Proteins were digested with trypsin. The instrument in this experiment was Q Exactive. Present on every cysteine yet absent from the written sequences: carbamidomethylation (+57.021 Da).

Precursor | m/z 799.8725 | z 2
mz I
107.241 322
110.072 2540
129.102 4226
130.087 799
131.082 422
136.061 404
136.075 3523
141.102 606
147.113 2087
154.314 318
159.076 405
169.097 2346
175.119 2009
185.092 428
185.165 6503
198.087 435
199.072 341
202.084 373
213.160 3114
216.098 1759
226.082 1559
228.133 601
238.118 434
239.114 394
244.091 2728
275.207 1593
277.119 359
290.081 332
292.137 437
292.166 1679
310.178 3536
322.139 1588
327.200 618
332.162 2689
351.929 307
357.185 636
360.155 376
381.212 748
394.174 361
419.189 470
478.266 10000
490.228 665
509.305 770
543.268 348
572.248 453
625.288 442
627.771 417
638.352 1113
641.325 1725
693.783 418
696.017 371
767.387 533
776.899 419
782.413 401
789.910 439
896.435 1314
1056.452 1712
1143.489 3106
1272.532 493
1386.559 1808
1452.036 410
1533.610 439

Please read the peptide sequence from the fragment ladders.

Neutral mass 1597.730 Da (precursor m/z 799.8725, 2+).

Series: y; read from: C-terminus; start: water plus a proton (19.018):
y1 147.113: +128.095 = K
y2 275.207: +128.094 = K
y4 509.305: +234.098 = possibly A + Y, or F + S, or H + P
y5 638.352: +129.047 = E
y6 767.387: +129.035 = E
y7 896.435: +129.048 = E
y8 1056.452: +160.017 = C(+57.02)
y9 1143.489: +87.037 = S
y10 1272.532: +129.043 = E
y11 1386.559: +114.027 = N
Difference between MH+ and the last y ion: 212.18 = a gap of unknown composition

b-ion ladder, read starting at the N-terminus, from a single proton (1.007):
b2 213.160: +212.153 = possibly L/I + V
b3 327.200: +114.040 = N
b5 543.268: +216.068 = possibly D + T, or E + S

Result: {212.153}NESCEEE{234.098}KK, incomplete where a mass is shown.

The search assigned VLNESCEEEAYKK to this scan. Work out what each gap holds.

VL accounts for the 212.153 gap (calc. 212.152).
AY accounts for the 234.098 gap (calc. 234.100).
Total: 1597.729 Da calculated, 1597.730 Da from the precursor.

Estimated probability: 0.99
Assigned peaks:
129.102 → y1-H2O
130.087 → y1-NH3
136.075 → imm Y
147.113 → y1
185.165 → a2
213.160 → b2
216.098 → internal NE-CO
226.082 → internal NE-H2O
228.133 → internal LN
244.091 → internal NE
275.207 → y2
310.178 → b3-NH3
327.200 → b3
509.305 → y4
543.268 → b5
572.248 → y9^2
627.771 → y10-H2O^2
638.352 → y5
693.783 → y11^2
767.387 → y6
896.435 → y7
1056.452 → y8
1143.489 → y9
1272.532 → y10
1386.559 → y11